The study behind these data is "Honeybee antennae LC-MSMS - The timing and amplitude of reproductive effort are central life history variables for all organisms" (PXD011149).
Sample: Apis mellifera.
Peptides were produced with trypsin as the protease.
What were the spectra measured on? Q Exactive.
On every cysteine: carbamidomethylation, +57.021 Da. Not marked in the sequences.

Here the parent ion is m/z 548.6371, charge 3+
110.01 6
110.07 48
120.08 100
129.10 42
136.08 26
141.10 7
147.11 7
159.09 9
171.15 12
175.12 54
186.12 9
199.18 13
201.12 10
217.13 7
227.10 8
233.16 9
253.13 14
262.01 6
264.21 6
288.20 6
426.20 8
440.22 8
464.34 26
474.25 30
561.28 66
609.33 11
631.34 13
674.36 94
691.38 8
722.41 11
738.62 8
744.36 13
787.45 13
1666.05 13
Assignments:
175.12 → y1+
474.25 → y4+
561.28 → y5+
674.36 → y6+
787.45 → y7+
744.36 → b7+
426.20 → b4-NH3+
201.12 → int. IS
120.08 → imm. F
Best candidate: QTNVPFGLIISPMAR 90%
Mods: none; Molecular formula: C74H122N20O20S; Theoretical neutral mass: 1642.8865 Da; Mass error: +1.8 ppm; Explained intensity: 54%; Bond coverage: 6 of 14; Protein match: Protein transport protein Sec24C (LOC409439, A0A7M7MSD0); Measured neutral mass: 1642.889 Da